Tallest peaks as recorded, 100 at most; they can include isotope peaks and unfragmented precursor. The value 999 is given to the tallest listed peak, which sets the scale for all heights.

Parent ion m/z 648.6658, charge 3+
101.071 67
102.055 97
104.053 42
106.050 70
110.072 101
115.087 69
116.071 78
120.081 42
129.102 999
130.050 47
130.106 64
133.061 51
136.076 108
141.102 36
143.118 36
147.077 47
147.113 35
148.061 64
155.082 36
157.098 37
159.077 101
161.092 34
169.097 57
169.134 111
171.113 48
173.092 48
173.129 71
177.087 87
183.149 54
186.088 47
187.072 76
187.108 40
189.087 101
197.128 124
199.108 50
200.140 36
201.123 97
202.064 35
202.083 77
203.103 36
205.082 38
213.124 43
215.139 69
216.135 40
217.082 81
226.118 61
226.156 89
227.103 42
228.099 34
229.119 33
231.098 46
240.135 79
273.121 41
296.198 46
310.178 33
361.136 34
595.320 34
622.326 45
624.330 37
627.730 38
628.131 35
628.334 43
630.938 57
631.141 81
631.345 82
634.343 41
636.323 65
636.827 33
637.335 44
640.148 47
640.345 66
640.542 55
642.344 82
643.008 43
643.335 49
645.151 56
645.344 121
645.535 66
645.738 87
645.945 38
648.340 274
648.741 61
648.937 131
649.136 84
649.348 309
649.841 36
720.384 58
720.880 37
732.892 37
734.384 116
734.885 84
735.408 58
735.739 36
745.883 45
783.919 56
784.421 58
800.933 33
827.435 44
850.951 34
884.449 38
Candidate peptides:
  GVNHEKYDKSLPVVSNAS: 0.90
Mods: none
Elemental formula: C84H134N24O29
Calculated monoisotopic mass: 1942.9749 Da
Error: +0.4 ppm
Share of listed intensity explained: 31%
Cleavages seen: 7 of 17
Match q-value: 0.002
Source protein: Glyceraldehyde-3-phosphate dehydrogenase (D7RF66)
Position in protein: 132-149
Residues whose order the peaks leave open: G1-V2, N3-L11, P12-V13
Labelled peaks: 102.06: Imm-E; 106.05: y1; 110.07: Imm-H; 129.10: a2; 130.11: a2 isotope; 136.08: Imm-Y; 157.10: b2; 159.08: y2-H2O; 177.09: y2; 273.12: y3-H2O; 296.20: PVV internal; 361.14: y4-NH3; 636.32: b11 2+; 636.83: b11 2+ isotope; 734.38: b13 2+; 734.89: b13 2+ isotope; 783.92: b14 2+; 784.42: b14 2+ isotope; 827.44: b15 2+; 884.45: b16 2+

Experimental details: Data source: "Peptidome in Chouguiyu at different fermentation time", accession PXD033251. Organism of origin: Siniperca chuatsi. The study profiles the peptidome of Chouguiyu, a traditional fermented mandarin fish, after 0, 4 and 8 days of fermentation, with three samples per time point. It aims to identify ACE inhibitory peptides, their precursor proteins, and the microbes whose proteases may form them. These are peptides measured without any protease digest. Note that the data were acquired on Q Exactive HF with HCD fragmentation.